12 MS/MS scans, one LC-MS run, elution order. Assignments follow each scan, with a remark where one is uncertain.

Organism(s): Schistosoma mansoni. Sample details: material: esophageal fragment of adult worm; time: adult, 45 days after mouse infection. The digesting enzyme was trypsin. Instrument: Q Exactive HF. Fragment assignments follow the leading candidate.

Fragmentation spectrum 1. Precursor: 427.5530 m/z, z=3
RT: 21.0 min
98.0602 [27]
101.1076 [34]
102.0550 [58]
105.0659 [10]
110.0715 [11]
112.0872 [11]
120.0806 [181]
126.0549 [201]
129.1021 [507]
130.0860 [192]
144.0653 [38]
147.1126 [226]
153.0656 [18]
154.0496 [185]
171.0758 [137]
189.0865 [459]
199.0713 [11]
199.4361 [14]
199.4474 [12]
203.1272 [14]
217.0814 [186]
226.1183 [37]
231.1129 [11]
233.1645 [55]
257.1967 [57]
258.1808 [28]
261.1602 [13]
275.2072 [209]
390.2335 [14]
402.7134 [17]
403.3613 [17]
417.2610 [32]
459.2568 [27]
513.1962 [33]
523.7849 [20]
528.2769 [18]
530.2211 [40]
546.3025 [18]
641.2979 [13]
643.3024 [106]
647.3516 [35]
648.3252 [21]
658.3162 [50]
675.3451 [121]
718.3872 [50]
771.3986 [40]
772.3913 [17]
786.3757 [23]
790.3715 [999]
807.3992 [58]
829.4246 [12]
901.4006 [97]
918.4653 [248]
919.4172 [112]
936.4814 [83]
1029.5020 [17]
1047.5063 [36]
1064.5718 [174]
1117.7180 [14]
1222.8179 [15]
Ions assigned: 147.1126 y1, 275.2072 y2, 390.2335 y3, 648.3252 y5, 402.7134 y6 2+, 459.2568 y7 2+, 1064.5718 y8, 217.0814 b2, 129.1021 y1-H2O, 130.0860 y1-NH3, 257.1967 y2-H2O, 258.1808 y2-NH3, 523.7849 y8-H2O 2+, 199.0713 b2-H2O, 189.0865 a2, 417.2610 internal-FIR, 528.2769 internal-IREE, 530.2211 internal-REED, 546.3025 internal-EFIR, 101.1076 immonium K, 102.0550 immonium E, 112.0872 immonium R-NH3, 120.0806 immonium F
Best candidate: SEFIREEDKK
Match confidence: high
Mods: none; Precursor mass error: -2.9 ppm; Species: Schistosoma mansoni; Residues the ladder does not order: S1-E2

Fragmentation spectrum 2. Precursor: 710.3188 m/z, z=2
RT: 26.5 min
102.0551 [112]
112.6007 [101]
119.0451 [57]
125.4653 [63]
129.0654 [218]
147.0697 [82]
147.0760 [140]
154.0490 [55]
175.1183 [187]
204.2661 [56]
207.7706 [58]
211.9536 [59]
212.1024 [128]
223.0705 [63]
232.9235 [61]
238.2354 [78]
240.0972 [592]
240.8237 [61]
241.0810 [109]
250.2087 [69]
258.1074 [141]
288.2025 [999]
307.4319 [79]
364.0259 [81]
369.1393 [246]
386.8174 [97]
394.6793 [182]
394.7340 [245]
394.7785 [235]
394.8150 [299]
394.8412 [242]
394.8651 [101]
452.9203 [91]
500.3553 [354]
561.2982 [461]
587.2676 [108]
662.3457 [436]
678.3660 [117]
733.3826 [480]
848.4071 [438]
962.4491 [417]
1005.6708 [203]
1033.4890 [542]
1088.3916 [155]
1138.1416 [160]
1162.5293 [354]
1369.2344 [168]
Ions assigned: 175.1183 y1, 288.2025 y2, 561.2982 y5, 662.3457 y6, 733.3826 y7, 848.4071 y8, 962.4491 y9, 1033.4890 y10, 1162.5293 y11, 258.1074 b2, 240.0972 b2-H2O, 241.0810 b2-NH3, 369.1393 b3-H2O, 102.0551 a1
Best candidate: EQEANDATSADLR
Match confidence: high
Mods: none; Precursor mass error: -3.0 ppm; Residues the ladder does not order: E1-Q2, S9-D11

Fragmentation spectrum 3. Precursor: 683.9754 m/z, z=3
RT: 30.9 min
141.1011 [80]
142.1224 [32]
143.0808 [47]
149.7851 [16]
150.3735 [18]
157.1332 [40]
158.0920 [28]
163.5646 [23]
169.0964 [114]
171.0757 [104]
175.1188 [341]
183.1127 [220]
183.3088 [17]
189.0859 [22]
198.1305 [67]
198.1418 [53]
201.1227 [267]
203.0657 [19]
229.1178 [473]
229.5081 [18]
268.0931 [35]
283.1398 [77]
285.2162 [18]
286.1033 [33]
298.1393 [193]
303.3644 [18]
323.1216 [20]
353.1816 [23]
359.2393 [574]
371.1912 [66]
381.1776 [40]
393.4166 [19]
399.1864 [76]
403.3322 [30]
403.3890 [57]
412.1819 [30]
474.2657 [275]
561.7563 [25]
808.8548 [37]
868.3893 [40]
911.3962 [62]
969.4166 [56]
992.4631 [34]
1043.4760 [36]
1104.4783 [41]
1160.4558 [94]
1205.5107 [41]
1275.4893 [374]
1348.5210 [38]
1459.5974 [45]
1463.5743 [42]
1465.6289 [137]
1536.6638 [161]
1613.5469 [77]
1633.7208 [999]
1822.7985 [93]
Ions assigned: 175.1188 y1, 359.2393 y3, 474.2657 y4, 992.4631 y8, 1465.6289 y12, 1536.6638 y13, 1633.7208 y14, 911.3962 y16 2+, 229.1178 b2, 158.0920 y1-NH3, 1104.4783 y9-NH3, 1205.5107 y10-NH3, 808.8548 y14-NH3 2+, 298.1393 b3-H2O, 399.1864 b4-H2O, 201.1227 a2, 141.1011 internal-PA-CO, 169.0964 internal-PA, 171.0757 internal-ST-H2O, 189.0859 internal-ST, 203.0657 internal-DS, 283.1398 internal-PAN, 412.1819 internal-PANE
Best candidate: LDSTPANETEC[Carbamidomethyl]SRDDALR
Match confidence: fairly high
Mods: carbamidomethylation on C11; Precursor mass error: -1.2 ppm; Residues the ladder does not order: L1-D2, S3-T4, N7-E10, C11-D14, A16-L17

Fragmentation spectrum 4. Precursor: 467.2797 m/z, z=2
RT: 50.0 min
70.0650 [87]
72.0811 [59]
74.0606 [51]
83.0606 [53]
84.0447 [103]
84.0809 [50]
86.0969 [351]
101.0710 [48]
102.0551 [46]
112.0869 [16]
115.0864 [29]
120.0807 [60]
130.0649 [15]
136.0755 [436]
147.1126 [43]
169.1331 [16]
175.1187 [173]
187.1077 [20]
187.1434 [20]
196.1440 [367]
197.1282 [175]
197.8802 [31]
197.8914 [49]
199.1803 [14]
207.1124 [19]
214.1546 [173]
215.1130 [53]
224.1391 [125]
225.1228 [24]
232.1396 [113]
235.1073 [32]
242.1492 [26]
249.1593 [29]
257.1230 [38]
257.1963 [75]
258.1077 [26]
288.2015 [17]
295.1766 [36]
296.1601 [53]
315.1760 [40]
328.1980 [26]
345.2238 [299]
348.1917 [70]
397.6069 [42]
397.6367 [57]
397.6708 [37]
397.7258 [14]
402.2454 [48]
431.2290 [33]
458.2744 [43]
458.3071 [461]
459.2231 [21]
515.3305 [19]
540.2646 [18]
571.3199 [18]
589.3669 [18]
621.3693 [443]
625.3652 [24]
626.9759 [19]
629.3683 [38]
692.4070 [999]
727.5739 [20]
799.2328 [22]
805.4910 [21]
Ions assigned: 175.1187 y1, 232.1396 y2, 345.2238 y3, 458.3071 y4, 621.3693 y5, 692.4070 y6, 805.4910 y7, 242.1492 b2, 215.1130 y2-NH3, 328.1980 y3-NH3, 224.1391 b2-H2O, 225.1228 b2-NH3, 295.1766 b3-H2O, 296.1601 b3-NH3, 459.2231 b4-NH3, 571.3199 b5-H2O, 101.0710 a1, 214.1546 a2, 458.2744 p-H2O 2+, 207.1124 internal-AY-CO, 235.1073 internal-AY, 348.1917 internal-LAY, 84.0447 immonium Q-NH3, 86.0969 immonium L/I, 112.0869 immonium R-NH3, 136.0755 immonium Y
Best candidate: QLAYLLGR
Match confidence: high
Mods: none; Precursor mass error: +0.5 ppm; Residues the ladder does not order: none
Probably co-isolated: AADVLATENINIR, charge 3, m/z 467.26; its peaks: 258.1077 b3, 288.2015 y2, 402.2454 y3, 515.3305 y4, 629.3683 y5

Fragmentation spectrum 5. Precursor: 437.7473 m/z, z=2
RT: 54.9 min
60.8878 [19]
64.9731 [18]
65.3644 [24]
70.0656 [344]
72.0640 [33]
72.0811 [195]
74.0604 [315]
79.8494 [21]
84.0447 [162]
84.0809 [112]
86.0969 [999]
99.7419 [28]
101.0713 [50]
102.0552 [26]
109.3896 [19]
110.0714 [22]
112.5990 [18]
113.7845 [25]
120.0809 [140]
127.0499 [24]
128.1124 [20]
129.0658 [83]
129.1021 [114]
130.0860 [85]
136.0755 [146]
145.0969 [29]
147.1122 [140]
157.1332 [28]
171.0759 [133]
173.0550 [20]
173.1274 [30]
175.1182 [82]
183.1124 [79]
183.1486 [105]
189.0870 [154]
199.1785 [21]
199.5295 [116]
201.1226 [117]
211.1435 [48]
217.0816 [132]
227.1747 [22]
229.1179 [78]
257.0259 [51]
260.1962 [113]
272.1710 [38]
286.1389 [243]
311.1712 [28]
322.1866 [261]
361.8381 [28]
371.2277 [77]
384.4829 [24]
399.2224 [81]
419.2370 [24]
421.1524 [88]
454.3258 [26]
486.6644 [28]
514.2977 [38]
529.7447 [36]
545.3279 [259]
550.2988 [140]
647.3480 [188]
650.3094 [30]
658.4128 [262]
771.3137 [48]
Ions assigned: 147.1122 y1, 260.1962 y2, 545.3279 y5, 658.4128 y6, 217.0816 b2, 129.1021 y1-H2O, 130.0860 y1-NH3, 74.0604 a1, 189.0870 a2, 286.1389 internal-DIG, 399.2224 internal-IGDL, 84.0809 immonium K-NH3, 86.0969 immonium L/I
Best candidate: TDIGDLLK
Match confidence: fairly high
Mods: none; Precursor mass error: -0.8 ppm; Residues the ladder does not order: T1-D2, G4-L6

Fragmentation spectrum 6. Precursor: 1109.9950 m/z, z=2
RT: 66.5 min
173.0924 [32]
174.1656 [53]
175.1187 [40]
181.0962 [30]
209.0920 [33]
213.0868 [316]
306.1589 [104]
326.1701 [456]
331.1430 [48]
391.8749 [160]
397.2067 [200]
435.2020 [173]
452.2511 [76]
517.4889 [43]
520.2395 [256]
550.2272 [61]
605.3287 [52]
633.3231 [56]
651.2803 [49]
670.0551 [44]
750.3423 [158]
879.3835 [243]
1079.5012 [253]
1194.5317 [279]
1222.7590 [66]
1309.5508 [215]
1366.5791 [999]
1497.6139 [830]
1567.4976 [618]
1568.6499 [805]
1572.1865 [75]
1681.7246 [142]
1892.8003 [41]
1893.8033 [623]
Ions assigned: 175.1187 y1, 306.1589 y2, 435.2020 y3, 550.2272 y4, 651.2803 y5, 750.3423 y6, 879.3835 y7, 1079.5012 y9, 1194.5317 y10, 1309.5508 y11, 1366.5791 y12, 1497.6139 y13, 1568.6499 y14, 1681.7246 y15, 1893.8033 y17, 326.1701 b3, 209.0920 b2-H2O, 520.2395 b5-H2O, 633.3231 b6-H2O, 213.0868 internal-PD, 397.2067 internal-PDLA
Best candidate: EPVPDLAMGDDSIEVTDEMR
Match confidence: high
Mods: none; Precursor mass error: -0.7 ppm; Species: Schistosoma mansoni; Residues the ladder does not order: E1-V3, P4-D5, S12-I13

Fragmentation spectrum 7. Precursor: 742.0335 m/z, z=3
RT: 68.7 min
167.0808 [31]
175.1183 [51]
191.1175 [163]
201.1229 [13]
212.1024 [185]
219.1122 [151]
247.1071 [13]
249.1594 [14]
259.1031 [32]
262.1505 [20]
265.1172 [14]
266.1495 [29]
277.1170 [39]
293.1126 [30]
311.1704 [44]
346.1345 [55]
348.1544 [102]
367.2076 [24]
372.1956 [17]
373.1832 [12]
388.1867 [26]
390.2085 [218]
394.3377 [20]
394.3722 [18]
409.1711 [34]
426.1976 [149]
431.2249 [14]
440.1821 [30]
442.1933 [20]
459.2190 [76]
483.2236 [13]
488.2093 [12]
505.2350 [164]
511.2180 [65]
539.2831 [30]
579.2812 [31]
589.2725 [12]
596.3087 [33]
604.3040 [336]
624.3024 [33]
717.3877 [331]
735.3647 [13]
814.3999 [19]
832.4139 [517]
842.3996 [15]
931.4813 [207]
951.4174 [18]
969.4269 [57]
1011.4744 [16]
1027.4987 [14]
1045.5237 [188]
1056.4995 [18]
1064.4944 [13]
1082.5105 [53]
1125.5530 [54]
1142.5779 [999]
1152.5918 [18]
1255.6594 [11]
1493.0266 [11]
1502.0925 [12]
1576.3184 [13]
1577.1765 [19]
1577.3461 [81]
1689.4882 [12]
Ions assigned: 175.1183 y1, 262.1505 y2, 390.2085 y3, 505.2350 y4, 604.3040 y5, 717.3877 y6, 832.4139 y7, 931.4813 y8, 1045.5237 y9, 1142.5779 y10, 1255.6594 y11, 219.1122 b2, 348.1544 b3, 511.2180 b4, 624.3024 b5, 969.4269 b9, 1082.5105 b10, 372.1956 y3-H2O, 373.1832 y3-NH3, 488.2093 y4-NH3, 814.3999 y7-H2O, 1125.5530 y10-NH3, 951.4174 b9-H2O, 1064.4944 b10-H2O, 191.1175 a2, 483.2236 a4, 596.3087 a5, 201.1229 internal-LS, 212.1024 internal-PN, 259.1031 internal-SGN, 265.1172 internal-EY-CO, 277.1170 internal-FE, 293.1126 internal-EY, 311.1704 internal-PNV, 346.1345 internal-SSGN, 426.1976 internal-PNVD, 440.1821 internal-FEY, 539.2831 internal-PNVDI
Best candidate: AFEYLSSGNIPNVDIVDQSR
Match confidence: high
Mods: none; Precursor mass error: -0.9 ppm; Species: Schistosoma mansoni; Residues the ladder does not order: A1-F2, S6-N9

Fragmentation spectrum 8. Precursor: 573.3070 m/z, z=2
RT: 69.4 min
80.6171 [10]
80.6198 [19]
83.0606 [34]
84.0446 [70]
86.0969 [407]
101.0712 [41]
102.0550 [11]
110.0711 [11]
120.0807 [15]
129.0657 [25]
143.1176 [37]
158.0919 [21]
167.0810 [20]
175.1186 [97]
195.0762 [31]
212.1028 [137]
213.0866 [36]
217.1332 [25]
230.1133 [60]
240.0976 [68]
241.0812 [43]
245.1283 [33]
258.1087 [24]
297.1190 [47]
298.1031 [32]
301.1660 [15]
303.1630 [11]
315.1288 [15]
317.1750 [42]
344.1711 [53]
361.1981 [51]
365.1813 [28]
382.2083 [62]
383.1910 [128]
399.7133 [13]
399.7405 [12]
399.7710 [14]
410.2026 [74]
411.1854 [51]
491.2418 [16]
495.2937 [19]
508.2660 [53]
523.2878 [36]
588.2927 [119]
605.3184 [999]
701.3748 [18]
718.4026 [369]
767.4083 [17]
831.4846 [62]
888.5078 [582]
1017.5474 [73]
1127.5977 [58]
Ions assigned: 175.1186 y1, 361.1981 y2, 508.2660 y3, 605.3184 y4, 303.1630 y4 2+, 718.4026 y5, 831.4846 y6, 888.5078 y7, 1017.5474 y8, 258.1087 b2, 315.1288 b3, 158.0919 y1-NH3, 344.1711 y2-NH3, 491.2418 y3-NH3, 588.2927 y4-NH3, 701.3748 y5-NH3, 240.0976 b2-H2O, 241.0812 b2-NH3, 297.1190 b3-H2O, 298.1031 b3-NH3, 410.2026 b4-H2O, 411.1854 b4-NH3, 523.2878 b5-H2O, 767.4083 b7-H2O, 101.0712 a1, 230.1133 a2, 217.1332 internal-PF-CO, 245.1283 internal-PF, 84.0446 immonium E-H2O, 86.0969 immonium L/I, 102.0550 immonium E, 120.0807 immonium F
Best candidate: QEGLLPFWR
Match confidence: low
Close rivals: QEGILPFWR (very low)

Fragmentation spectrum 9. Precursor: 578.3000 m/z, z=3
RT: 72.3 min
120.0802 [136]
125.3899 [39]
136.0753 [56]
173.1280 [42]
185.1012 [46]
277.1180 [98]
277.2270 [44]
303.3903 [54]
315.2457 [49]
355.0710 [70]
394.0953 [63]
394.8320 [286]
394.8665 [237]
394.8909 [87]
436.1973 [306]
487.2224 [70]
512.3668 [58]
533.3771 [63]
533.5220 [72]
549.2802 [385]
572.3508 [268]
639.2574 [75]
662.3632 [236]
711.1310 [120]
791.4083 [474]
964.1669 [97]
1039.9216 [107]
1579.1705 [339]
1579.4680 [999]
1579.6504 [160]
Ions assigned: 436.1973 y3, 549.2802 y4, 662.3632 y5, 791.4083 y6
Best candidate: GAGTNESVLIEILC[Carbamidomethyl]TR
Match confidence: fairly high
Mods: carbamidomethylation on C14; Precursor mass error: -2.5 ppm; Species: Schistosoma mansoni; Residues the ladder does not order: G1-I10, C14-R16

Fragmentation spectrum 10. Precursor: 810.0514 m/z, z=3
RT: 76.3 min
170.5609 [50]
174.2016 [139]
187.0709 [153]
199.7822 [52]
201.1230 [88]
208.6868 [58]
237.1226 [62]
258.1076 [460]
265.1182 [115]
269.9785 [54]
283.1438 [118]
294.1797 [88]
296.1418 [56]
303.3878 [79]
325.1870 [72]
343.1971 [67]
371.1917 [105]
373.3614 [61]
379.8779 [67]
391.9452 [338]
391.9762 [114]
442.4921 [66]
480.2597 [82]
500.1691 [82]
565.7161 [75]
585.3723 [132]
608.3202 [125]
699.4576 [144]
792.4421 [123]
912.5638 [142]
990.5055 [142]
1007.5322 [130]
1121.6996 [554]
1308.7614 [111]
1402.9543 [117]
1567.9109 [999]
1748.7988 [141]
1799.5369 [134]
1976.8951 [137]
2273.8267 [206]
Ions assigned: 294.1797 y2, 480.2597 y3, 608.3202 y4, 792.4421 y6, 1007.5322 y8, 187.0709 b2, 258.1076 b3, 371.1917 b4, 990.5055 y8-NH3, 343.1971 a4
Best candidate: GEALVTYEDPSC[Carbamidomethyl]VQSAIQWFK
Match confidence: fairly high
Mods: carbamidomethylation on C12; Precursor mass error: -3.8 ppm; Species: Schistosoma mansoni; Residues the ladder does not order: G1-E2, V5-V13, Q14-S15, A16-I17, F20-K21

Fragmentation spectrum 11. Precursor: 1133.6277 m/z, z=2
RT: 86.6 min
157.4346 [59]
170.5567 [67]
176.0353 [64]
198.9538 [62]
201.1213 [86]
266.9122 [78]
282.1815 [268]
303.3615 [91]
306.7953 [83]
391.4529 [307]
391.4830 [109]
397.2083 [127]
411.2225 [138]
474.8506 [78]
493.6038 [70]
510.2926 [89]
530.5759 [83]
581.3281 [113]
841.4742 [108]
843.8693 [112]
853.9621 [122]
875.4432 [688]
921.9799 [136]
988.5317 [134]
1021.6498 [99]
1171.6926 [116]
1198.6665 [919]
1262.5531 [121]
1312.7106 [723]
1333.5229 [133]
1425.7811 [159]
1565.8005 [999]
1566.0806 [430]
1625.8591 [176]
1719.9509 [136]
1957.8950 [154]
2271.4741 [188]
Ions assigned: 875.4432 y8, 988.5317 y9, 1198.6665 y11, 1312.7106 y12, 1425.7811 y13, 1625.8591 y15, 201.1213 b2, 841.4742 b8, 282.1815 b3-H2O, 510.2926 b5-H2O
Best candidate: LSVVELAELNPLLGSQEDVLK
Match confidence: fairly high
Mods: none; Precursor mass error: -2.6 ppm; Species: Schistosoma mansoni; Residues the ladder does not order: L1-S2, V3-L6, A7-E8, P11-L12, G14-K21

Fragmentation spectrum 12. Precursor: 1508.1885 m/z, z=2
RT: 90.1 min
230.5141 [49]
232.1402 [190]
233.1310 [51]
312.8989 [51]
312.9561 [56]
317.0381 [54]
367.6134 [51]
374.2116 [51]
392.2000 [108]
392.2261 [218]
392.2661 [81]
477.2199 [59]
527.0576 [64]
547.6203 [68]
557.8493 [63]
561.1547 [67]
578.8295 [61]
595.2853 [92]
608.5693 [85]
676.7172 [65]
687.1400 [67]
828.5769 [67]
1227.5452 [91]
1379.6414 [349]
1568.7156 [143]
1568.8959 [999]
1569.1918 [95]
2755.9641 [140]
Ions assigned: 232.1402 y2, 595.2853 y5, 1379.6414 y12, 374.2116 b3, 233.1310 a2
Best candidate: M[Oxidation]IIGDEELDQSFELGQEVEELTFDGR
Match confidence: low